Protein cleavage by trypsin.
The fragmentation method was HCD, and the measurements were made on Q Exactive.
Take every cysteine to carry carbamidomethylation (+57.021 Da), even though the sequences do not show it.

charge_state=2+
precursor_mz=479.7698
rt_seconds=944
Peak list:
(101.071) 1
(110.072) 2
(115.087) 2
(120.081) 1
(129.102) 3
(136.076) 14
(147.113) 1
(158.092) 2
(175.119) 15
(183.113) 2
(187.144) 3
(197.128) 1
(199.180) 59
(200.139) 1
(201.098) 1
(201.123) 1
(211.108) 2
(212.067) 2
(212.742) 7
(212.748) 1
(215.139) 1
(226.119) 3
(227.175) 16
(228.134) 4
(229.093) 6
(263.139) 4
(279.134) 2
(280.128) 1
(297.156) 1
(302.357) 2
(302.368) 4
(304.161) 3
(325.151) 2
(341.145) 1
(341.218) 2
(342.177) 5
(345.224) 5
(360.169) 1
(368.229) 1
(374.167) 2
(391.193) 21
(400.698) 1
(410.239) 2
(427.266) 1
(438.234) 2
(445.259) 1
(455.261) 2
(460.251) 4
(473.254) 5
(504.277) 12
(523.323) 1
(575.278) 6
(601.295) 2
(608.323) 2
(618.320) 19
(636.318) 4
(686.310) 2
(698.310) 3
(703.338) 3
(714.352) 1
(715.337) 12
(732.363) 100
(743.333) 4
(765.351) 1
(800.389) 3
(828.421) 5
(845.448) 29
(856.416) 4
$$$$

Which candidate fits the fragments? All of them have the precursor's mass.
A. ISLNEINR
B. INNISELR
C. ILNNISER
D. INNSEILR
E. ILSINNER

The peptide is ILNNISER (C). b and y ions that find a matching peak: 3 for A, 6 for B, 10 for C, 4 for D and 5 for E.

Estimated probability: 99%
Peak identities: 158.092 = y(1)-17 | 175.119 = y(1) | 183.113 = int. IS-18 | 199.180 = a(2) | 200.139 = int. LN-28 | 201.098 = int. NN-28 | 201.123 = int. IS | 227.175 = b(2) | 228.134 = int. LN | 229.093 = int. NN | 304.161 = y(2) | 341.218 = b(3) | 342.177 = int. LNN | 374.167 = y(3)-17 | 391.193 = y(3) | 427.266 = a(4) | 438.234 = b(4)-17 | 455.261 = b(4) | 504.277 = y(4) | 601.295 = y(5)-17 | 618.320 = y(5) | 714.352 = y(6)-18 | 715.337 = y(6)-17 | 732.363 = y(6) | 828.421 = y(7)-17 | 845.448 = y(7)